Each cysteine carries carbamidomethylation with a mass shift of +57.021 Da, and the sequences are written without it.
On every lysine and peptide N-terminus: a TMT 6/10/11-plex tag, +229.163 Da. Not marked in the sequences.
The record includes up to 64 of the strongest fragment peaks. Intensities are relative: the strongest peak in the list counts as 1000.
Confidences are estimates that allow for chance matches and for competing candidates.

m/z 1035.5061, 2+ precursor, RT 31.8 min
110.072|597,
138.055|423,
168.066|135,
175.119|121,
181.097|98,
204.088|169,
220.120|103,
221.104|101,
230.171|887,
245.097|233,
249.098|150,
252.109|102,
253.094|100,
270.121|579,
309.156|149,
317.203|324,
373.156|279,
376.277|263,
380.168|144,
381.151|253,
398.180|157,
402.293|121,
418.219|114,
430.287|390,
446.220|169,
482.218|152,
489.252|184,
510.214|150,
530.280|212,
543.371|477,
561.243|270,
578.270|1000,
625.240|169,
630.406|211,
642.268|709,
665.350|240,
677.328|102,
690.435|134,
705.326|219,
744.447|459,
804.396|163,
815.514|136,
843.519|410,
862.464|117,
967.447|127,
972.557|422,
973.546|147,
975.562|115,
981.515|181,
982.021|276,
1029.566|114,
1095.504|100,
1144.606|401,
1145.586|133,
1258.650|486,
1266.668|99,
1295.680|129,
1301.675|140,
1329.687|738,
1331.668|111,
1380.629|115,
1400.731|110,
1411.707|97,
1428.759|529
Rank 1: SLLSNVEGDNAVPM[Oxidation]QHN
Reliability: tentative, 55%
Also possible: SLLSNVEGDNAVP[Oxidation]MQHN, tentative, 40%
These differ only in where the modification sits.
Taxon: Homo sapiens
Neutral mass: 2068.998 Da
Interpreted peaks for the first candidate: y_2 (270.121) | y_3 (398.180) | y_5 (642.268) | b_1 (317.203) | b_2 (430.287) | b_3 (543.371) | b_4 (630.406) | b_5 (744.447) | b_6 (843.519) | b_7 (972.557) | b_9 (1144.606) | b_10 (1258.650) | b_11 (1329.687) | b_12 (1428.759) | y_2-H2O (252.109) | y_2-NH3 (253.094) | y_3-H2O (380.168) | y_3-NH3 (381.151) | y_5-CH4SO (578.270) | y_5-NH3 (625.240) | a_2 (402.293) | internal PM[Oxidation] (245.097) | internal PM[Oxidation]Q (373.156) | internal PM[Oxidation]QH (510.214) | immonium H (110.072) | whole tag (230.171)

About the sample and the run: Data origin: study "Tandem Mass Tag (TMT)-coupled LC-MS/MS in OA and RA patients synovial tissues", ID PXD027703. Sample origin: Homo sapiens. Quantitative proteomics comparing synovial tissue from rheumatoid arthritis and osteoarthritis patients undergoing joint replacement. Patient samples were pooled into three groups per disease, TMT-labelled, combined into one multiplex and fractionated by high pH reversed phase; each run is one fraction of the mixed sample. The proteins underwent trypsin digestion. Instrument = Q Exactive; fragmentation = HCD.